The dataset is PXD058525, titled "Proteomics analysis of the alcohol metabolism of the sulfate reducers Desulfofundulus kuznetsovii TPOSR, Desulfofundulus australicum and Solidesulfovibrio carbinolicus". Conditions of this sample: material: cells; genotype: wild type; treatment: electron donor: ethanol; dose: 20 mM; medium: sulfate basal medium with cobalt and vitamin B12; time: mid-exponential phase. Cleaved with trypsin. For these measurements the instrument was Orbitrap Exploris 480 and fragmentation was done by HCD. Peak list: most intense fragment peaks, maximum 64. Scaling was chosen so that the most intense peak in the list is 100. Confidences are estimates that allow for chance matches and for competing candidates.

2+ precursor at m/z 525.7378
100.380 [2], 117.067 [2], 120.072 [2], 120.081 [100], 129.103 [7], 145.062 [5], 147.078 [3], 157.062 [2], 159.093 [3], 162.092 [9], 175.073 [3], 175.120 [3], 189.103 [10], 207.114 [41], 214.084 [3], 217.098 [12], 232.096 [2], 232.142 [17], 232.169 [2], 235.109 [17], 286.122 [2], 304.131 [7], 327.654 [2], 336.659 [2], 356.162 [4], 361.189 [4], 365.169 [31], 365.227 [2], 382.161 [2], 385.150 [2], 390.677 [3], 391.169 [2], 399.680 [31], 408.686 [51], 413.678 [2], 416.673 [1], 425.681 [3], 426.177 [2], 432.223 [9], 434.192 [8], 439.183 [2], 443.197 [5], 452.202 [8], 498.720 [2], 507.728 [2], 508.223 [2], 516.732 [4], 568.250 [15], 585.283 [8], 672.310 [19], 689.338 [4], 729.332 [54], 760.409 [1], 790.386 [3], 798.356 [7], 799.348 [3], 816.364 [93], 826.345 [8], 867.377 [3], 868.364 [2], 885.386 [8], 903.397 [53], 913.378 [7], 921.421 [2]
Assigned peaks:
175.120 y1
232.142 y2
361.189 y3
432.223 y4
585.283 y5
672.310 y6
336.659 y6++
729.332 y7
365.169 y7++
816.364 y8
408.686 y8++
903.397 y9
452.202 y9++
235.109 b2
568.250 y5-NH3
327.654 y6-H2O++
356.162 y7-H2O++
798.356 y8-H2O
399.680 y8-H2O++
885.386 y9-H2O
443.197 y9-H2O++
217.098 b2-H2O
304.131 b3-H2O
207.114 a2
516.732 precursor-H2O++
117.067 int(SG-CO)
145.062 int(SG)
147.078 int(SS-CO)
157.062 int(SS-H2O)
175.073 int(SS)
214.084 int(SSG-H2O)
232.096 int(SSG)
385.150 int(SGSH(+15.99))
120.081 immonium F
Suggested sequence: FSSGSH(+15.99)AEGR, probability 0.90
Mods: oxidation on H6
Molecular formula: C42H63N15O17
Calculated mass: 1049.4526 Da
Precursor error: +8.0 ppm
Share of listed intensity explained: 86%
Backbone bonds with an ion: 9 of 9
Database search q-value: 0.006
From protein: Adenylyl-sulfate reductase subunit alpha (aprA, A0A4P6HRV0)
Location: 471-480
Observed mass: 1049.461 Da